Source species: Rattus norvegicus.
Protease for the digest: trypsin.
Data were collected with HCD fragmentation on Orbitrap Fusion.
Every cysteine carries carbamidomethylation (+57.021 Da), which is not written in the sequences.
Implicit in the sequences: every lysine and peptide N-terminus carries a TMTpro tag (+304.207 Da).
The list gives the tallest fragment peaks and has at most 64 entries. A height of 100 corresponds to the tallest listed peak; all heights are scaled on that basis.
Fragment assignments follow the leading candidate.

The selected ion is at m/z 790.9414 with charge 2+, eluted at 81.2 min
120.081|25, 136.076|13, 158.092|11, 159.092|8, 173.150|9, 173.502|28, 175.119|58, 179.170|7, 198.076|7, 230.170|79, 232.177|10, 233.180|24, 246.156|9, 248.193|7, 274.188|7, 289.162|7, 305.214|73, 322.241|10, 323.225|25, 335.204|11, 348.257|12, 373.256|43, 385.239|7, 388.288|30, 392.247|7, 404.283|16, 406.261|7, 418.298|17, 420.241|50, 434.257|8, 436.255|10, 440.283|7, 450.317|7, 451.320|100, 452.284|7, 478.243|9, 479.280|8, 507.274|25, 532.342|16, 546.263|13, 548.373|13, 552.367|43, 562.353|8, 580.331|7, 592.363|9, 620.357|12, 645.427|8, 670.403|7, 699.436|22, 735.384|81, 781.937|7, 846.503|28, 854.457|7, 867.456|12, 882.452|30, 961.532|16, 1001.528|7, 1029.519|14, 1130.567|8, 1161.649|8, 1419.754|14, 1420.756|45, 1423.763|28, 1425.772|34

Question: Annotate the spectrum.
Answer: 120.081 -> imm(F), 305.214 -> cleaved tag, 392.247 -> a(1), 420.241 -> b(1), 451.320 -> y(1), 479.280 -> a(2), 507.274 -> b(2), 552.367 -> y(2), 592.363 -> a(3), 620.357 -> b(3), 699.436 -> y(3), 735.384 -> b(4), 781.937 -> precursor-H2O++, 846.503 -> y(4), 854.457 -> a(5), 882.452 -> b(5), 961.532 -> y(5), 1001.528 -> a(6), 1029.519 -> b(6), 1130.567 -> b(7), 1161.649 -> y(7)

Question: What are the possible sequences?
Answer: DSLDFFTK (0.99)

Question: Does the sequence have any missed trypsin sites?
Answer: It has none.